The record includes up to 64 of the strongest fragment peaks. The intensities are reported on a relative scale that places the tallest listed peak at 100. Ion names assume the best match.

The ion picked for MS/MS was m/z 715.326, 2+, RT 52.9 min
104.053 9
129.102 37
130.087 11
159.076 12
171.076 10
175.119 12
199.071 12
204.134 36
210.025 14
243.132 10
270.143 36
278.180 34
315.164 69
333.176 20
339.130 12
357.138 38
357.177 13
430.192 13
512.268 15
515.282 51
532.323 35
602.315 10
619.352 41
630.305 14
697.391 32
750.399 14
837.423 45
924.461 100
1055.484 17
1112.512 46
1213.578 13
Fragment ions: y1 +R 175.119 | y4 +PFL 532.323 | y5 +S 619.352 | y6 +M 750.399 | y7 +S 837.423 | y8 +S 924.461 | y9 +M 1055.484 | y10 +G 1112.512 | y11 +T 1213.578 | b2-H2O 199.071 | b4-H2O 357.138 | internal TG 159.076 | imm M 104.053
Possible peptides:
1. ESTGMSSMSPFLR - 99%
Molecular formula: C59H96N16O21S2
Calculated monoisotopic mass: 1428.6377 Da
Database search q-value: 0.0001
From protein: Mediator of RNA polymerase II transcription subunit 17 (SRB4, P32569)
Observed mass: 1428.637 Da
Order not fixed by the main ion series: E1-S2, P10-L12

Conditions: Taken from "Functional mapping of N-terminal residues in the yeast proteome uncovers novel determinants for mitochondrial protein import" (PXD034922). The sample originates from Saccharomyces cerevisiae. Sample conditions: strain: BY4741; material: cells; genotype: NAT3-protein A tagged; treatment: bait Nat3p (NatB); extract: IgG affinity purification of translating ribosomes (sel-TRAP). Peptides were generated by digestion with trypsin. Fragmentation was carried out by HCD, with Q Exactive as the instrument.